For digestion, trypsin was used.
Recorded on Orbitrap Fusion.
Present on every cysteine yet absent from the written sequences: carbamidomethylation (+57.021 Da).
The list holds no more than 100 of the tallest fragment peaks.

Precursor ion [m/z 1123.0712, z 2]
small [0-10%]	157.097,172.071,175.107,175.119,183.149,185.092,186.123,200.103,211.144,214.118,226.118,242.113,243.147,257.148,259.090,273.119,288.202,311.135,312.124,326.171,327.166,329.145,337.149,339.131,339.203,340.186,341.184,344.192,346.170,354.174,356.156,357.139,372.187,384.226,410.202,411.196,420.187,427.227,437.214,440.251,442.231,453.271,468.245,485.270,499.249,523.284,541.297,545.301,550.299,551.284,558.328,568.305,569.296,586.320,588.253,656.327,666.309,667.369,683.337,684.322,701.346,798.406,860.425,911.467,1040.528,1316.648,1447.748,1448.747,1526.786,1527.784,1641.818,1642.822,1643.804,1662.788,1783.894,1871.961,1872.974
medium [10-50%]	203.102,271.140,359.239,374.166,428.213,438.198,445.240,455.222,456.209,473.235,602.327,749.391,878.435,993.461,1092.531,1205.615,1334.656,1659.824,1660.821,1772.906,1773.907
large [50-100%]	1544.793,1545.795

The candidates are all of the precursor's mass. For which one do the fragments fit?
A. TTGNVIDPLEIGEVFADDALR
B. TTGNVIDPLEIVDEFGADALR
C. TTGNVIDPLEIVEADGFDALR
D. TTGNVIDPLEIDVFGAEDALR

B - TTGNVIDPLEIVDEFGADALR. In terms of matched b and y ions, the counts are 19 for A, 24 for B, 20 for C and 21 for D.

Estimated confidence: confident, 99%
Marked peaks: 1545.795 is y14+i, 1544.793 is y14, 1660.821 is y15+i, 1659.824 is y15, 473.235 is b5, 1773.907 is y16+i, 359.239 is y3, 374.166 is b4, 1772.906 is y16, 878.435 is y8, 1205.615 is y11, 456.209 is b5-NH3, 1092.531 is y10, 455.222 is b5-H2O, 993.461 is y9, 445.240 is a5, 271.140 is int(GNV), 1334.656 is y12, 749.391 is y7, 203.102 is b2, 602.327 is y6, 701.346 is b7, 273.119 is int(TGN), 172.071 is int(GN), 568.305 is b6-H2O, 175.119 is y1, 372.187 is int(TGNV), 569.296 is b6-NH3, 340.186 is int(PLE), 586.320 is b6, 357.139 is b4-NH3, 356.156 is b4-H2O, 1448.747 is y13+i, 214.118 is int(NV), 1642.822 is y15-H2O+i, 242.113 is b3-H2O, 1447.748 is y13, 185.092 is b2-H2O, 683.337 is b7-H2O, 453.271 is int(PLEI), 684.322 is b7-NH3, 1527.784 is y14-NH3, 1526.786 is y14-H2O, 1872.974 is y17+i, 186.123 is int(NV-CO), 175.107 is a2, 211.144 is int(PL), 667.369 is int(PLEIVD), 1316.648 is y12-H2O, 326.171 is int(IDP), 183.149 is int(PL-CO), 442.231 is int(NVID), 346.170 is a4, 1643.804 is b15, 1641.818 is y15-H2O, 558.328 is a6, 860.425 is y8-H2O, 545.301 is y5, 1871.961 is y17, 1040.528 is b10, 384.226 is int(GNVI), 288.202 is y2, 798.406 is b8